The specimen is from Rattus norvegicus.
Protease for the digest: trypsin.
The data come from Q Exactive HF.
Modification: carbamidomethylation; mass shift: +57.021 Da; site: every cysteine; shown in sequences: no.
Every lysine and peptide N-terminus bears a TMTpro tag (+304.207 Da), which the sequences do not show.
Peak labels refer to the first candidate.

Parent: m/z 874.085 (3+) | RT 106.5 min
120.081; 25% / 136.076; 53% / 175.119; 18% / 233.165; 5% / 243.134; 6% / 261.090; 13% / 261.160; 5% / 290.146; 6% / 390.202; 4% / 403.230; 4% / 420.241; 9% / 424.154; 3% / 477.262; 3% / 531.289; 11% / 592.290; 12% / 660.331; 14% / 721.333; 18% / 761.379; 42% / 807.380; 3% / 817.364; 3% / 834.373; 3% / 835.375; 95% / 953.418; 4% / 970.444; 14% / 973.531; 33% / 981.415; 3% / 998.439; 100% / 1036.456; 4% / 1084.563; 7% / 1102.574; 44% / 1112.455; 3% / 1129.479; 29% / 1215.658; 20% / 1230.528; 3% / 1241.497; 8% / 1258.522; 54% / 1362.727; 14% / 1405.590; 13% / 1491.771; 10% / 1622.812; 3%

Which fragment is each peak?
mz,ion
175.12,y1
290.15,y2
403.23,y3
531.29,y4
660.33,y5
761.38,y6
973.53,y8
1102.57,y9
1215.66,y10
1362.73,y11
1491.77,y12
1622.81,y13
420.24,b1
477.26,b2
592.29,b3
721.33,b4
835.38,b5
998.44,b6
1129.48,b7
1258.52,b8
1405.59,b9
1084.56,y9-H2O
817.36,b5-H2O
981.42,b6-NH3
1112.46,b7-NH3
1241.50,b8-NH3
807.38,a5
970.44,a6
1230.53,a8
233.17,FL-CO internal
243.13,LE internal
261.09,ME internal
261.16,FL internal
390.20,EFL internal
424.15,YME internal
120.08,immonium F
136.08,immonium Y

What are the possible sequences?
N(deam)GDENYMEFLEVLTEQLDR - 0.99

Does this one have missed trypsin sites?
There are none.

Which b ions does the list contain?
b1, b2, b3, b4, b5, b6, b7, b8 and b9.

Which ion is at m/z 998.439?
m/z 998.439 is assigned as b6, that is, the first 6 residues (NGDENY), charge 1+.